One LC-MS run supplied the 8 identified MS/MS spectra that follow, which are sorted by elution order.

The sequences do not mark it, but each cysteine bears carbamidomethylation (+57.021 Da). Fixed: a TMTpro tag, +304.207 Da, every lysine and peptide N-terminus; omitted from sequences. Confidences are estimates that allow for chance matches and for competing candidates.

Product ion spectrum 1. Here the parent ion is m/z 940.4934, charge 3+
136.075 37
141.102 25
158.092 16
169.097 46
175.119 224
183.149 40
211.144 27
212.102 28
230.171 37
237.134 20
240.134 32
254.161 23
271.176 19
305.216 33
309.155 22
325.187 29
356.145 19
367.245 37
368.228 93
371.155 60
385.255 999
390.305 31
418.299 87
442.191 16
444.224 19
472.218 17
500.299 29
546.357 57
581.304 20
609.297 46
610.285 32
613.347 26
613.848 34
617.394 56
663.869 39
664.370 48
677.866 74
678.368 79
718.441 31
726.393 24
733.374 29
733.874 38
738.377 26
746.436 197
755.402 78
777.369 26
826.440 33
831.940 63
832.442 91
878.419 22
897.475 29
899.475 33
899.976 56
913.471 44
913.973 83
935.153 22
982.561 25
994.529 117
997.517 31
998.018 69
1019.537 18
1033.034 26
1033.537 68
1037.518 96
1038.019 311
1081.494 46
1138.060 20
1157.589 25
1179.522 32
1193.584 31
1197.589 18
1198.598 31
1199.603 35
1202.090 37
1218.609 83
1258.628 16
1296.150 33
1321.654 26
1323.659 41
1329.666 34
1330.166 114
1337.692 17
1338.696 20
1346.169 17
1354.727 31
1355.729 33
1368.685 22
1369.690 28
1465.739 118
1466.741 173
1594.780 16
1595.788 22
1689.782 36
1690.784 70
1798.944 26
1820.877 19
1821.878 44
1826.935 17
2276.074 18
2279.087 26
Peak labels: 175.119 is y1 +R; 385.255 is y3 +PL; 755.402 is y7; 826.440 is y8 +A; 897.475 is y9 +A; 994.529 is y10 +P; 1157.589 is y11 +Y; 1368.685 is y13 +PN; 1465.739 is y14 +P; 733.374 is y14 2+; 1594.780 is y15 +E; 1820.877 is y17 +PE; 1037.518 is y19 2+ +PR; 418.299 is b1 +L; 546.357 is b2 +Q; 617.394 is b3 +A; 746.436 is b4 +E; 500.299 is b6 2+ +PR; 613.347 is b8 2+ +PE; 1354.727 is b9 +E; 677.866 is b9 2+; 726.393 is b10 2+ +P; 831.940 is b12 2+ +PN; 913.471 is b13 2+ +Y; 997.517 is b15 2+ +PA; 1033.034 is b16 2+ +A; 158.092 is y1-NH3; 271.176 is y2-NH3; 367.245 is y3-H2O; 368.228 is y3-NH3; 738.377 is y7-NH3; 982.561 is b6-NH3; 1337.692 is b9-NH3; 390.305 is a1; 718.441 is a4; 141.102 is internal-PA-CO; 169.097 is internal-PA; 183.149 is internal-PL-CO; 211.144 is internal-PL; 212.102 is internal-PN; 240.134 is internal-PAA; 254.161 is internal-PR; 309.155 is internal-PPN; 356.145 is internal-PEE; 371.155 is internal-PASD; 472.218 is internal-PPNY; 609.297 is internal-PRPEE; 136.075 is imm Y; 305.216 is cleaved tag; 613.848 is b8 2+ isotope; 678.368 is b9 2+ isotope; 733.874 is y14 2+ isotope; 832.442 is b12 2+ isotope; 913.973 is b13 2+ isotope; 998.018 is b15 2+ isotope; 1338.696 is b9-NH3 isotope; 1355.729 is b9 isotope; 1369.690 is y13 isotope; 1466.741 is y14 isotope; 1595.788 is y15 isotope
Proposed peptide: LQAEPRPEEPPNYPAAPASDPLR
Match confidence: 0.99
Mods: only the fixed ones
Calculated mass: 2818.4574 Da
Protein: Lysine-specific demethylase 5C (KDM5C, P41229)
Species: Homo sapiens
Residues the ladder does not order: P5-R6, P7-E8, P11-N12, P17-D20, P21-L22

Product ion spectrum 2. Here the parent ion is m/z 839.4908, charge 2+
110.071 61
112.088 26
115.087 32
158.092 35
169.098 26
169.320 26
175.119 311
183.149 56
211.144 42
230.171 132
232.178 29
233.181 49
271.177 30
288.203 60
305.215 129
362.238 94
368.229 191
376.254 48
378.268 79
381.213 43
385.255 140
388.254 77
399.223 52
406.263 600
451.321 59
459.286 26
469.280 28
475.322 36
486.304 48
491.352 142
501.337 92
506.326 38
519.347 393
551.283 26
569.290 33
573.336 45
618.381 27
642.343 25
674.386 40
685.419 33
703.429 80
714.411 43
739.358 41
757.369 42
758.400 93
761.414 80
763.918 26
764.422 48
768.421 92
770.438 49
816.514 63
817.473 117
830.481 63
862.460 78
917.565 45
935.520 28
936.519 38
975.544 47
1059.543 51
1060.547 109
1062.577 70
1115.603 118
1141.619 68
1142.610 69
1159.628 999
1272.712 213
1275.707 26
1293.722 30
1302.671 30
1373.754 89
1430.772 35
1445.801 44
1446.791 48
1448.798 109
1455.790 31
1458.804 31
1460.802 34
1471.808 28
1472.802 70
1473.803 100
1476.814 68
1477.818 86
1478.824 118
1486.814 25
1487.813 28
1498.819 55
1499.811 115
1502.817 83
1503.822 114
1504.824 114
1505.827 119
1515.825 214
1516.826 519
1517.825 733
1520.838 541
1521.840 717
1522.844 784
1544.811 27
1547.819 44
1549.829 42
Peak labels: 175.119 is y1 +R; 288.203 is y2 +L; 385.255 is y3 +P; 486.304 is y4 +T; 573.336 is y5 +S; 674.386 is y6 +T; 761.414 is y7 +S; 381.213 is y7 2+; 862.460 is y8 +T; 975.544 is y9 +L; 1062.577 is y10 +S; 1159.628 is y11 +P; 1272.712 is y12 +I; 406.263 is b1 +T; 519.347 is b2 +I; 703.429 is b4 +PS; 816.514 is b5 +L; 917.565 is b6 +T; 1293.722 is b10; 158.092 is y1-NH3; 271.177 is y2-NH3; 368.229 is y3-NH3; 469.280 is y4-NH3; 1141.619 is y11-H2O; 1142.610 is y11-NH3; 501.337 is b2-H2O; 685.419 is b4-H2O; 1275.707 is b10-H2O; 378.268 is a1; 491.352 is a2; 830.481 is prec-H2O 2+; 399.223 is internal-PSLT; 112.088 is imm R-NH3; 305.215 is cleaved tag
Proposed peptide: TIPSLTSTSTPLR
Match confidence: 0.99
Mods: only the fixed ones
Calculated mass: 1676.9633 Da
Protein: Ubiquitin carboxyl-terminal hydrolase 37 (USP37, Q86T82)
Species: Homo sapiens
Residues the ladder does not order: none

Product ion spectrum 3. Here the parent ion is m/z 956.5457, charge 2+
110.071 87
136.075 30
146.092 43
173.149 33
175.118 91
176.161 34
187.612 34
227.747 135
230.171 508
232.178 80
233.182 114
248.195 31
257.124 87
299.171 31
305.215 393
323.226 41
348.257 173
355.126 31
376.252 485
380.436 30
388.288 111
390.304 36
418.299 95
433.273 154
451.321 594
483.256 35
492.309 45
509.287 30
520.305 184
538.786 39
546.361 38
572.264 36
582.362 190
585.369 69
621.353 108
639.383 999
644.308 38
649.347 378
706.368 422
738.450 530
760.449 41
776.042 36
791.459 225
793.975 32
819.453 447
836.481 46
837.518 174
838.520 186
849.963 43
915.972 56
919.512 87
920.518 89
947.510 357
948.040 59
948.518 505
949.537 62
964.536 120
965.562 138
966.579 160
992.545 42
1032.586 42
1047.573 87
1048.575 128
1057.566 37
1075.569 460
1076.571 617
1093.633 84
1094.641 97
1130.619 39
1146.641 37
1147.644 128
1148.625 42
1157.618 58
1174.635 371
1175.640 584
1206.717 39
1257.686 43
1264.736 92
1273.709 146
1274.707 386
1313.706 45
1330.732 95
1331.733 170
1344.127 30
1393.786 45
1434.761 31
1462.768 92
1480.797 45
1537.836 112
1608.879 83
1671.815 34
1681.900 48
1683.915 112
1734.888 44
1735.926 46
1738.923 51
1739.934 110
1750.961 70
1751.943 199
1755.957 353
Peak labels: 451.321 is y1 +K; 582.362 is y2 +M; 639.383 is y3 +G; 738.450 is y4 +V; 837.518 is y5 +V; 1093.633 is y7 +QQ; 1206.717 is y8 +L; 376.252 is b1 +A; 433.273 is b2 +G; 520.305 is b3 +S; 649.347 is b4 +E; 706.368 is b5 +G; 819.453 is b6 +L; 947.510 is b7 +Q; 1075.569 is b8 +Q; 1174.635 is b9 +V; 1273.709 is b10 +V; 1330.732 is b11 +G; 1057.566 is b8-H2O; 1157.618 is b9-NH3; 1313.706 is b11-NH3; 348.257 is a1; 492.309 is a3; 621.353 is a4; 791.459 is a6; 919.512 is a7; 1047.573 is a8; 1146.641 is a9; 948.040 is prec-NH3 2+; 257.124 is internal-QQ; 299.171 is internal-GLQ; 305.215 is cleaved tag; 838.520 is y5 isotope; 920.518 is a7 isotope; 1076.571 is b8 isotope; 1094.641 is y7 isotope
Proposed peptide: AGSEGLQQVVGMK
Match confidence: 0.99
Mods: only the fixed ones
Calculated mass: 1911.0745 Da
Protein: Immunity-related GTPase family Q protein (IRGQ, Q8WZA9)
Species: Homo sapiens
Residues the ladder does not order: none

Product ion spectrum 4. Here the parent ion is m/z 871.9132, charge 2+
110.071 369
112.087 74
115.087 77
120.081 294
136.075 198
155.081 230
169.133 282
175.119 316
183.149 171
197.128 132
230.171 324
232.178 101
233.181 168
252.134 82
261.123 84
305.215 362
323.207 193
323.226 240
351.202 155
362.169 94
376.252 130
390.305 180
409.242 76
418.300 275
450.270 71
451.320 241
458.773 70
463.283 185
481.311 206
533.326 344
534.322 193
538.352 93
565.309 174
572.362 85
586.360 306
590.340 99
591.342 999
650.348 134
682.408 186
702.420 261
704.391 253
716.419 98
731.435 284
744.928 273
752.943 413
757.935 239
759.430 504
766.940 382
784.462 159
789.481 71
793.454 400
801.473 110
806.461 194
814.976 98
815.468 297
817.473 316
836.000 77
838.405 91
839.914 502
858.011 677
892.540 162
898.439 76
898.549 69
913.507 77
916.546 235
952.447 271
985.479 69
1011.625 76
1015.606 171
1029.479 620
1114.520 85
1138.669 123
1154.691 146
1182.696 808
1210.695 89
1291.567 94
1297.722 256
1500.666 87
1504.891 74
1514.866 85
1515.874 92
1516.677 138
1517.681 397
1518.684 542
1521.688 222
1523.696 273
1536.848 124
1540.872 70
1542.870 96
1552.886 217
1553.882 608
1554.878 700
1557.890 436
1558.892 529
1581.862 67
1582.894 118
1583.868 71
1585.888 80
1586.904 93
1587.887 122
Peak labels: 175.119 is y1 +R; 565.309 is y4 +YQV; 898.439 is y7 +GFE; 1029.479 is y8 +M; 1291.567 is y10 +FD; 650.348 is b3-CH4SO; 838.405 is b5-CH4SO; 985.479 is b6-CH4SO; 1114.520 is b7-CH4SO; 839.914 is prec-CH4SO 2+; 112.087 is imm R-NH3; 120.081 is imm F; 136.075 is imm Y; 305.215 is cleaved tag
Proposed peptide: M(ox)FDMGFEYQVR
Match confidence: 0.90
Mods: oxidation on M1
Calculated mass: 1741.8129 Da
Protein: ATP-dependent RNA helicase DDX42 (DDX42, Q86XP3)
Species: Homo sapiens
Residues the ladder does not order: F2-D3, G5-E7, Y8-V10

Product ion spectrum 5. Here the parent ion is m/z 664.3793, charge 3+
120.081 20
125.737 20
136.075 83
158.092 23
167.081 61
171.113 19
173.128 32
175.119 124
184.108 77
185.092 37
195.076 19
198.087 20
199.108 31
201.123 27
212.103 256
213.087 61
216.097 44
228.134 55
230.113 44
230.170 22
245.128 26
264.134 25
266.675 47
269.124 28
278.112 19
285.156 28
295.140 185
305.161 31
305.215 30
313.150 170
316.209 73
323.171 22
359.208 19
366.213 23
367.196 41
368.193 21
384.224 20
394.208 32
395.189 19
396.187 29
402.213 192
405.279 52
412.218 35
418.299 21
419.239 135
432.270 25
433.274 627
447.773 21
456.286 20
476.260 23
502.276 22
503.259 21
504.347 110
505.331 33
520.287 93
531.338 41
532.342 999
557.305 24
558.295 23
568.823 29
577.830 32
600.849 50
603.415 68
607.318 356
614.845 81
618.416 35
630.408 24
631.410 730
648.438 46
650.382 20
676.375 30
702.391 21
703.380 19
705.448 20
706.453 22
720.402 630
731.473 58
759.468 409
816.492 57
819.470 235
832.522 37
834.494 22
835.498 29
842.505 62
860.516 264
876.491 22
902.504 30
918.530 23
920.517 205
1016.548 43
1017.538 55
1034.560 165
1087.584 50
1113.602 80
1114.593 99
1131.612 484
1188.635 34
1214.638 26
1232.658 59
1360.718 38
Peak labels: 175.119 is y1 +R; 419.239 is y3 +PF; 520.287 is y4 +T; 607.318 is y5 +S; 720.402 is y6 +L; 819.470 is y7 +V; 920.517 is y8 +T; 1034.560 is y9 +N; 1131.612 is y10 +P; 1232.658 is y11 +T; 1360.718 is y12 +Q; 433.274 is b1 +Q; 532.342 is b2 +V; 631.410 is b3 +V; 759.468 is b4 +Q; 860.516 is b5 +T; 158.092 is y1-NH3; 305.161 is y2-NH3; 402.213 is y3-NH3; 502.276 is y4-H2O; 503.259 is y4-NH3; 702.391 is y6-H2O; 703.380 is y6-NH3; 902.504 is y8-H2O; 1016.548 is y9-H2O; 1017.538 is y9-NH3; 1113.602 is y10-H2O; 1114.593 is y10-NH3; 557.305 is y10-H2O 2+; 842.505 is b5-H2O; 405.279 is a1; 504.347 is a2; 603.415 is a3; 731.473 is a4; 832.522 is a5; 171.113 is internal-TP-CO; 173.128 is internal-TV-CO; 184.108 is internal-PN-CO; 198.087 is internal-NT-H2O; 199.108 is internal-TP; 201.123 is internal-TV; 212.103 is internal-PN; 216.097 is internal-NT; 228.134 is internal-VQ; 230.113 is internal-QT; 245.128 is internal-PF; 295.140 is internal-TPN-H2O; 313.150 is internal-TPN; 412.218 is internal-PNTV; 120.081 is imm F; 305.215 is cleaved tag
Proposed peptide: QVVQTPNTVLSTPFR
Match confidence: 0.99
Mods: only the fixed ones
Calculated mass: 1990.1172 Da
Protein: Cell division cycle 5-like protein (CDC5L, Q99459)
Species: Homo sapiens
Residues the ladder does not order: P13-F14

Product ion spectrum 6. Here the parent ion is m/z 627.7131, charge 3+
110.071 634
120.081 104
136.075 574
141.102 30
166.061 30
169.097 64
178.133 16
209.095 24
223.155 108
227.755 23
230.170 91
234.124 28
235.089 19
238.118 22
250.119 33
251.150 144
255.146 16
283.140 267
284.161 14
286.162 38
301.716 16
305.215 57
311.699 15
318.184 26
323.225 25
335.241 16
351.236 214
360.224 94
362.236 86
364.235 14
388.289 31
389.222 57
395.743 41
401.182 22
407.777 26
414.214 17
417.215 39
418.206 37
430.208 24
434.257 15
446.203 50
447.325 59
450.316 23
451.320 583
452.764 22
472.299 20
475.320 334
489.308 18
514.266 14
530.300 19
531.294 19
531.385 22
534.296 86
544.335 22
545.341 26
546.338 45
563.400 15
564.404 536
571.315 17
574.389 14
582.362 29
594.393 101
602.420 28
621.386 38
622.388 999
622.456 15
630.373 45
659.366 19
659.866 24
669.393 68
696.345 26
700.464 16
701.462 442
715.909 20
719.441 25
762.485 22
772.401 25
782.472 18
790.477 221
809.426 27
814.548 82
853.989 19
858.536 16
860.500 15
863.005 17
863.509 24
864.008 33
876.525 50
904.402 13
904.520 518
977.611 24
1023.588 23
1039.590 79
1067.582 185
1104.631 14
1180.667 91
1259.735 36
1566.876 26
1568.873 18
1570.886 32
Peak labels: 451.320 is y1 +K; 564.404 is y2 +L; 701.462 is y3 +H; 351.236 is y3 2+; 814.548 is y4 +I; 407.777 is y4 2+; 977.611 is y5 +Y; 489.308 is y5 2+; 1259.735 is y8 +PAN; 630.373 is y8 2+; 362.236 is b1 +G; 475.320 is b2 +I; 622.388 is b3 +F; 719.441 is b4 +P; 790.477 is b5 +A; 904.520 is b6 +N; 1067.582 is b7 +Y; 1180.667 is b8 +I; 659.366 is b9 2+ +H; 715.909 is b10 2+ +L; 447.325 is a2; 594.393 is a3; 762.485 is a5; 876.525 is a6; 1039.590 is a7; 141.102 is internal-PA-CO; 169.097 is internal-PA; 223.155 is internal-IH-CO; 251.150 is internal-IH; 283.140 is internal-PAN; 364.235 is internal-IHL; 414.214 is internal-YIH; 430.208 is internal-FPAN; 446.203 is internal-PANY; 696.345 is internal-PANYIH; 110.071 is imm H; 120.081 is imm F; 136.075 is imm Y; 305.215 is cleaved tag; 659.866 is b9 2+ isotope
Proposed peptide: GIFPANYIHLK
Match confidence: 0.99
Mods: only the fixed ones
Calculated mass: 1880.1169 Da
Protein: Dedicator of cytokinesis protein 3 (DOCK3, Q8IZD9)
Species: Homo sapiens
Residues the ladder does not order: none

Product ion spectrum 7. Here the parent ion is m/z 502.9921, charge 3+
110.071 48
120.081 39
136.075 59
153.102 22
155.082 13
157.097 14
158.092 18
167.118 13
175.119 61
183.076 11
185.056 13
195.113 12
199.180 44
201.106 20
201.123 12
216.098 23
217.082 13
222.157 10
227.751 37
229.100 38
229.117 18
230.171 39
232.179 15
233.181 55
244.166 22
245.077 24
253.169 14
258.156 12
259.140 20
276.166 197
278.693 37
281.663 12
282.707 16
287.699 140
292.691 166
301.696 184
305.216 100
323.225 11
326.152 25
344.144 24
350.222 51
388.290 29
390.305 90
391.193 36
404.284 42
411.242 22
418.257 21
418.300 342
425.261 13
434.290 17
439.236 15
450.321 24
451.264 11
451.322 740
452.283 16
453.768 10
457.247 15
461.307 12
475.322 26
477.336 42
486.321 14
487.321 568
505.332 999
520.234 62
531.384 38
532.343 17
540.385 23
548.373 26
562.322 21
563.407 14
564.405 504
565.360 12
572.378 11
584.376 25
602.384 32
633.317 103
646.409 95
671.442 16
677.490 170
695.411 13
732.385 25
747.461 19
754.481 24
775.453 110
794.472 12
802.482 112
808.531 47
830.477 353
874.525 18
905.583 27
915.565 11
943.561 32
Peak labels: 451.322 is y1 +K; 564.405 is y2 +L; 282.707 is y2 2+; 677.490 is y3 +L; 808.531 is y4 +M; 905.583 is y5 +P; 418.300 is b1 +L; 505.332 is b2 +S; 602.384 is b3 +P; 830.477 is b5 +PM; 943.561 is b6 +L; 434.290 is y1-NH3; 487.321 is b2-H2O; 584.376 is b3-H2O; 390.305 is a1; 477.336 is a2; 802.482 is a5; 915.565 is a6; 167.118 is internal-PP-CO; 195.113 is internal-PP; 201.106 is internal-PM-CO; 229.100 is internal-PM; 326.152 is internal-PPM; 439.236 is internal-PPML; 305.216 is cleaved tag
Proposed peptide: LSPPMLLK
Match confidence: 0.99
Mods: only the fixed ones
Calculated mass: 1505.9501 Da
Protein: Retinoblastoma-associated protein (RB1, P06400)
Species: Homo sapiens
Residues the ladder does not order: none

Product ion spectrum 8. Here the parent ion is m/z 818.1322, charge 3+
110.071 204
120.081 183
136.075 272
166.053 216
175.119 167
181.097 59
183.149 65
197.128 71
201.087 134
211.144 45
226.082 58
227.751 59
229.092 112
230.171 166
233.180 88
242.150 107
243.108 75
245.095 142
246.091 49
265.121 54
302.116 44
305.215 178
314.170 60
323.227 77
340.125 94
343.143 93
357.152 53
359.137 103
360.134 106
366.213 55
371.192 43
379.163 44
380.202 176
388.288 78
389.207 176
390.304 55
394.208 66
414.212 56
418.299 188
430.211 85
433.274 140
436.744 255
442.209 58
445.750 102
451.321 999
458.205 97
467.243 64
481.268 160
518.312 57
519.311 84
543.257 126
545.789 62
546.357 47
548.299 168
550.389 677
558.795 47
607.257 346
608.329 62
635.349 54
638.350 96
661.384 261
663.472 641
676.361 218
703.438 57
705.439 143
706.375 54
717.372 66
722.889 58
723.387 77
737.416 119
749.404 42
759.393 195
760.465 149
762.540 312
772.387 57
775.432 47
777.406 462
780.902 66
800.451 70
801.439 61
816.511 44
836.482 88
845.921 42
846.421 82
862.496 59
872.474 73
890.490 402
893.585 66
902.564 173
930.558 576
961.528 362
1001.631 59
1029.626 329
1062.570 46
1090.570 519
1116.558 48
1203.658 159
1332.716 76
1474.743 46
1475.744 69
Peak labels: 451.321 is y1 +K; 550.389 is y2 +V; 663.472 is y3 +L; 762.540 is y4 +V; 893.585 is y5 +M; 433.274 is b1 +Q; 548.299 is b2 +D; 676.361 is b3 +Q; 777.406 is b4 +T; 890.490 is b5 +L; 961.528 is b6 +A; 1090.570 is b7 +E; 1203.658 is b8 +L; 759.393 is b4-H2O; 872.474 is b5-H2O; 862.496 is a5; 1062.570 is a7; 314.170 is internal-LAE; 357.152 is internal-QNN; 360.134 is internal-NNM; 371.192 is internal-ELQ; 305.215 is cleaved tag
Proposed peptide: QDQTLAELQNNMVLVK
Match confidence: 0.99
Mods: only the fixed ones
Calculated mass: 2451.3652 Da
Protein: Kinesin-like protein KIF20A (KIF20A, O95235)
Species: Homo sapiens
Residues the ladder does not order: Q9-N11

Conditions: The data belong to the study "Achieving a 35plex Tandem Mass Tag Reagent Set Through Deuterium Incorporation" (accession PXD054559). The origin of the sample is Homo sapiens. Conditions of this sample: material: cells. For digestion, trypsin was used. Fragmentation was done with HCD.